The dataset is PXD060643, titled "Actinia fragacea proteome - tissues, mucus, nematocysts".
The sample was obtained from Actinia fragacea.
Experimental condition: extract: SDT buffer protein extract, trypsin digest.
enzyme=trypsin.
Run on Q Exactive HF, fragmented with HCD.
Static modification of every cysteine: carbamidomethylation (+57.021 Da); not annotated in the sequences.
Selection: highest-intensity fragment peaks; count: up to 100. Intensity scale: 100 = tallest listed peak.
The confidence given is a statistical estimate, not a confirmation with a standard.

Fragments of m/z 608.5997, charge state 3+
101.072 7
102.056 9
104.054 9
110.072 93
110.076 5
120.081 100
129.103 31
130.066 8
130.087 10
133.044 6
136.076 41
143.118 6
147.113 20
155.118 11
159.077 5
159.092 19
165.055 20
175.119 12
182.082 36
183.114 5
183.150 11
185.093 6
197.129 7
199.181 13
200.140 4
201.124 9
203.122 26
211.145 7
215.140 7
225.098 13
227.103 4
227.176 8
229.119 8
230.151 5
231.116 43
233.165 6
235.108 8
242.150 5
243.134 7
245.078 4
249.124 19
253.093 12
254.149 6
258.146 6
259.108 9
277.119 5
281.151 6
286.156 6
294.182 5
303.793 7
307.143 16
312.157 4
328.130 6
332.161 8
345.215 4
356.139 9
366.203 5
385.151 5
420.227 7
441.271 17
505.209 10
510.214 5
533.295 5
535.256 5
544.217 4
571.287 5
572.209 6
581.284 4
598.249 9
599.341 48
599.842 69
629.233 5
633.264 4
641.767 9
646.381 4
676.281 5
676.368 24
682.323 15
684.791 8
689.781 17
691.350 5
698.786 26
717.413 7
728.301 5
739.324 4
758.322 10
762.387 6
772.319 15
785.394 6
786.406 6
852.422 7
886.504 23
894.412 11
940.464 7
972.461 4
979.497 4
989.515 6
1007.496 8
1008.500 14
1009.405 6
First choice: HDDGFGVGSHWSNFVY, probability 99%
Modifications: none
Matched intensity: 34%
Bonds covered: 10 of 15
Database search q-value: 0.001
Observed mass: 1822.777 Da
Cleavage: one end was not made by the enzyme
Order not fixed by the main ion series: H1-D2, D3-F5, G8-H10
Matched peaks: 182.082 [y1+]; 281.151 [y2+]; 253.093 [b2+]; 572.209 [b5+]; 629.233 [b6+]; 728.301 [b7+]; 1009.405 [b10+]; 505.209 [b10++]; 598.249 [b11++]; 641.767 [b12++]; 698.786 [b13++]; 772.319 [b14++]; 689.781 [b13-H2O++]; 225.098 [a2+]; 544.217 [a5+]; 110.072 [imm. H]; 120.081 [imm. F]; 136.076 [imm. Y]; 159.092 [imm. W]